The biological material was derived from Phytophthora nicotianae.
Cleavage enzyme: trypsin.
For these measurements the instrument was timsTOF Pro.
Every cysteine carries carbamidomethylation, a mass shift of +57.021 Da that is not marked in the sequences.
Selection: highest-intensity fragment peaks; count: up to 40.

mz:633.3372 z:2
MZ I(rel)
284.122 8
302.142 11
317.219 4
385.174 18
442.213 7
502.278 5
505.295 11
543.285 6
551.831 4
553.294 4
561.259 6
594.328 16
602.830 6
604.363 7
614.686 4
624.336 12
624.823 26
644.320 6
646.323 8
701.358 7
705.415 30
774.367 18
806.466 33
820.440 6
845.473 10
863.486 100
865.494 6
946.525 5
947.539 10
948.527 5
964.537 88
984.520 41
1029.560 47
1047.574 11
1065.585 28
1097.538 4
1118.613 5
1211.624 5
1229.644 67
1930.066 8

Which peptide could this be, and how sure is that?
[+42.0106]-SATTGTTVTSVAK
Confidence: confident, 99%

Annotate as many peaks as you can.
284.122 -> b3-H2O, 317.219 -> y3, 385.174 -> b4-H2O, 505.295 -> y5, 561.259 -> b6, 604.363 -> y6, 624.336 -> precursor-H2O++, 624.823 -> precursor-NH3++, 705.415 -> y7, 806.466 -> y8, 845.473 -> y9-H2O, 863.486 -> y9, 946.525 -> y10-H2O, 964.537 -> y10, 1047.574 -> y11-H2O, 1065.585 -> y11, 1118.613 -> y12-H2O

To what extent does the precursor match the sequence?
The calculated m/z is 633.3328, so the error is +6.9 ppm.

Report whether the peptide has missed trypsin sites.
None were missed.

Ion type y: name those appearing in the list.
y3, y5, y6, y7, y8, y9, y10 and y11.

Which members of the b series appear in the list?
b6.